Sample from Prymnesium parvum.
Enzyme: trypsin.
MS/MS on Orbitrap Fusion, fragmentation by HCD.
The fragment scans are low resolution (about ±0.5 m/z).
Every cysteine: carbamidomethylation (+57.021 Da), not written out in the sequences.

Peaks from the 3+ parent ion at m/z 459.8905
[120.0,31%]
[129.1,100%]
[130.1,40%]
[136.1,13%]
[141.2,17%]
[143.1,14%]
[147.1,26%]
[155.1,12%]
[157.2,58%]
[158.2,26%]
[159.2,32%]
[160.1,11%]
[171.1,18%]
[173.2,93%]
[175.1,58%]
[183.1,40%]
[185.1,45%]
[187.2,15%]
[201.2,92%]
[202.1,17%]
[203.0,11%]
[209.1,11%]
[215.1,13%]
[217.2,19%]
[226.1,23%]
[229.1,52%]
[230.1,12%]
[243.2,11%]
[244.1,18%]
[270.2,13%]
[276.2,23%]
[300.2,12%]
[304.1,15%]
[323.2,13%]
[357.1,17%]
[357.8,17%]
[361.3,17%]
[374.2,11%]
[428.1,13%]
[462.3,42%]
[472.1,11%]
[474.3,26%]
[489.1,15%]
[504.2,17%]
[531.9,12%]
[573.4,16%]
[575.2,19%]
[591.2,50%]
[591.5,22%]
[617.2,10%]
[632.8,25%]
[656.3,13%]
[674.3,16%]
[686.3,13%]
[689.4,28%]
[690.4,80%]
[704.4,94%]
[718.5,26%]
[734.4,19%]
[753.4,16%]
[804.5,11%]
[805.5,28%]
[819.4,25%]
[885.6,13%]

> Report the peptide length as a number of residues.
The peptide is 11 residues long.

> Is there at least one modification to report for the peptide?
No, nothing to report.

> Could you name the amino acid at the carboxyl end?
Arginine, written R.

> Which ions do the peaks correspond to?
704.4,y5
201.2,a2
175.1,y1
157.2,y1-H2O
229.1,b2
591.2,y4
462.3,y3
159.2,imm W
474.3,y7^2
632.8,y10^2
276.2,y2
674.3,b6
656.3,b6-H2O
531.9,y8^2

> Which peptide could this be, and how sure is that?
* LDSDDKIEWTR (firm)

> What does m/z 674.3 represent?
m/z 674.3: b6, the first 6 residues (LDSDDK), charge 1+.

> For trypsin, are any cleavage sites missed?
1 (after K6).